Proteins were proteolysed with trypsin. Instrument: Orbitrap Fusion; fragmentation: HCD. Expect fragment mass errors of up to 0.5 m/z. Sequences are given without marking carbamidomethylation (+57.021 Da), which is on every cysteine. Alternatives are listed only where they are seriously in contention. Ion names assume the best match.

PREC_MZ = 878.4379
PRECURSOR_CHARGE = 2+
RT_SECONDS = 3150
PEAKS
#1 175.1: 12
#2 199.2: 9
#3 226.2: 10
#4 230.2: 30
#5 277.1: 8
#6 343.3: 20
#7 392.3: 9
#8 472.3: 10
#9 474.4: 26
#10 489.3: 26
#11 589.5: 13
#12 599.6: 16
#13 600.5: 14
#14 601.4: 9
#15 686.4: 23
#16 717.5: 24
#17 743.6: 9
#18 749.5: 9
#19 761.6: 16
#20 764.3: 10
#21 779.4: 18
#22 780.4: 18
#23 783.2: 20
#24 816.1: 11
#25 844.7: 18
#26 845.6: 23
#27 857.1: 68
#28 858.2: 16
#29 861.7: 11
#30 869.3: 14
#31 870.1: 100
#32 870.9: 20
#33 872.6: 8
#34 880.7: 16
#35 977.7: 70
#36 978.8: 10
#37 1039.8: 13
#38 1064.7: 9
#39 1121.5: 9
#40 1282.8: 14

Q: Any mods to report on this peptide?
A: Nope.

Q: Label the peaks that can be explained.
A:
| m/z | ion |
|---|---|
| 589.5 | y5 |
| 686.4 | y6 |
| 880.7 | y8 |
| 977.7 | y9 |
| 489.3 | y9²⁺ |
| 1064.7 | y10 |
| 1121.5 | y11 |
| 764.3 | y14²⁺ |
| 230.2 | b2 |
| 343.3 | b3 |
| 472.3 | b4 |
| 779.4 | b7 |
| 474.4 | y4-H2O |
| 761.6 | b7-H2O |
| 869.3 | precursor-H2O²⁺ |
| 978.8 | y9 M+1 |

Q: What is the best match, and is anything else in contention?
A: TQLEYGSPPPPPPGRY (prob. 0.99)

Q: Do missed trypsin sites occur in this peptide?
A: It contains 1, located after R15.

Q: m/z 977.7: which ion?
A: Ion: y9. m/z: 977.7. Corresponds to the last 9 residues (PPPPPPGRY), charge 1+.